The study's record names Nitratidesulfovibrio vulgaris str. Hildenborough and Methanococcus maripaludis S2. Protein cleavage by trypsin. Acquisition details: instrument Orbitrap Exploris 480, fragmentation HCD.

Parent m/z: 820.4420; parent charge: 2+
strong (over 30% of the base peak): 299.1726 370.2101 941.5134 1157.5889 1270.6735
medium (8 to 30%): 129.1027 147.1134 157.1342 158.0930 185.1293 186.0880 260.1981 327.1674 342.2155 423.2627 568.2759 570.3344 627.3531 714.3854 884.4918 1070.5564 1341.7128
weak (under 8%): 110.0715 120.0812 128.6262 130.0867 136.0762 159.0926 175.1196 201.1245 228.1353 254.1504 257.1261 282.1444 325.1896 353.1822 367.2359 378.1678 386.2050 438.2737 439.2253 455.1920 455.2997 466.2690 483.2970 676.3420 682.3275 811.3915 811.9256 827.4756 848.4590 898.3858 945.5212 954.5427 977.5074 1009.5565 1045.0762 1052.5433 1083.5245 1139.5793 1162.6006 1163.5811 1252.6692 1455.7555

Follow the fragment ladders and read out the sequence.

In neutral form, the 2+ precursor at m/z 820.4420 has a mass of 1638.869 Da.

y ladder, read from the C-terminal end, beginning with water plus a proton (19.018):
y1 147.1134: +128.0956 = K
y2 260.1981: +113.0847 = L/I
y3 423.2627: +163.0646 = Y
y5 627.3531: +204.0904 = possibly F + G
y6 714.3854: +87.0323 = S
y7 827.4756: +113.0902 = L/I
y8 884.4918: +57.0162 = G
y9 941.5134: +57.0216 = G
y11 1157.5889: +216.0755 = possibly C + L/I, or D + T, or E + S
y12 1270.6735: +113.0846 = L/I
y13 1341.7128: +71.0393 = A
y14 1455.7555: +114.0427 = N
Interval from the last y ion to the full peptide (MH+): 184.12 = possibly A + L/I

The b-ion series, read from the N-terminus, with a start of 1.007 (one proton):
b2 185.1293: +184.1220 = possibly A + L/I
b3 299.1726: +114.0433 = N
b4 370.2101: +71.0375 = A
b5 483.2970: +113.0869 = L/I
b? 1070.5564: +587.2594 = a stretch of undetermined residues

b 1070.5564 plus y 627.3531 differs from the neutral mass plus two protons by 57.03 = G
b 1070.5564 plus y 423.2627 differs from the neutral mass plus two protons by 147.06 = F

Reading, N- to C-terminus: [184.1220]NAL[216.0755]GGLSGFYLK (unresolved stretches are given as masses). L stands for leucine or isoleucine, which have the same mass.

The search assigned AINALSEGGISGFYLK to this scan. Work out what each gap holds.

AI accounts for the 184.1220 gap (calc. 184.121).
SE accounts for the 216.0755 gap (calc. 216.075).
The whole peptide comes to 1638.862 Da, against 1638.869 measured.

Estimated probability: 99%
Ion assignments: {"120.0812": "imm F", "129.1027": "y1-H2O", "130.0867": "y1-NH3", "136.0762": "imm Y", "147.1134": "y1", "157.1342": "a2", "158.0930": "int(NA-CO)", "185.1293": "b2", "186.0880": "int(NA)", "201.1245": "int(LS)", "228.1353": "int(IN)", "260.1981": "y2", "282.1444": "b3-NH3", "299.1726": "b3", "342.2155": "a4", "353.1822": "b4-NH3", "370.2101": "b4", "386.2050": "int(NALS)", "423.2627": "y3", "455.1920": "int(SGFY)", "455.2997": "a5", "466.2690": "b5-NH3", "483.2970": "b5", "627.3531": "y5", "714.3854": "y6", "811.9256": "p-NH3²⁺", "827.4756": "y7", "884.4918": "y8", "941.5134": "y9", "1052.5433": "b12-H2O", "1070.5564": "b12", "1139.5793": "y11-H2O", "1157.5889": "y11", "1252.6692": "y12-H2O", "1270.6735": "y12", "1341.7128": "y13", "1455.7555": "y14"}